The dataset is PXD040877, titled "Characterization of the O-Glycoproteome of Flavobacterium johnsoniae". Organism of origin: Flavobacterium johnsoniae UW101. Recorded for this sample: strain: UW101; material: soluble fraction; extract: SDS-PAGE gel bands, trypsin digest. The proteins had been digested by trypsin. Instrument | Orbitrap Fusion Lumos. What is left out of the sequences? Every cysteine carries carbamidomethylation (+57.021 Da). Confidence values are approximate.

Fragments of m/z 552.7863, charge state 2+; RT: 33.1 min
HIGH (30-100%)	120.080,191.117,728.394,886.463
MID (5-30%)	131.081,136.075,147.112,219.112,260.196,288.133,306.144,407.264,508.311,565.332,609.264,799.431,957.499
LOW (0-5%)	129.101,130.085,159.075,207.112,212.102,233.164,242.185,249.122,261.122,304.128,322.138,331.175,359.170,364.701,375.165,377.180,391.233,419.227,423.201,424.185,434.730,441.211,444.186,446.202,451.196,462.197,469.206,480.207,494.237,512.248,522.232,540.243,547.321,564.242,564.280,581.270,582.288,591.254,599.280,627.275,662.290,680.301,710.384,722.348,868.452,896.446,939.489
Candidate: FASAYGTFLK
ID confidence: almost certain
Modified residues: none | Elemental formula: C54H77N11O14 | Theoretical neutral mass: 1103.5651 Da | Explained intensity: 89% | Bonds covered: 9 of 9 | Protein: Phosphomannomutase (Fjoh_4504, A5FBA9) | Protein positions: 30-39 | Order not fixed by the main ion series: none
Ions assigned:
* 120.080 = immonium F
* 129.101 = y1-H2O
* 130.085 = y1-NH3
* 131.081 = internal AS-CO
* 136.075 = immonium Y
* 147.112 = y1
* 159.075 = internal AS
* 191.117 = a2
* 219.112 = b2
* 242.185 = y2-H2O
* 249.122 = internal TF
* 260.196 = y2
* 288.133 = b3-H2O
* 304.128 = internal SAY-H2O
* 306.144 = b3
* 322.138 = internal SAY
* 359.170 = b4-H2O
* 364.701 = y6^2
* 377.180 = b4
* 407.264 = y3
* 419.227 = internal GTFL
* 434.730 = y8-H2O^2
* 469.206 = internal YGTF
* 508.311 = y4
* 512.248 = a5
* 522.232 = b5-H2O
* 540.243 = b5
* 547.321 = y5-H2O
* 565.332 = y5
* 680.301 = b7-H2O
* 710.384 = y6-H2O
* 728.394 = y6
* 799.431 = y7
* 868.452 = y8-H2O
* 886.463 = y8
* 939.489 = y9-H2O
* 957.499 = y9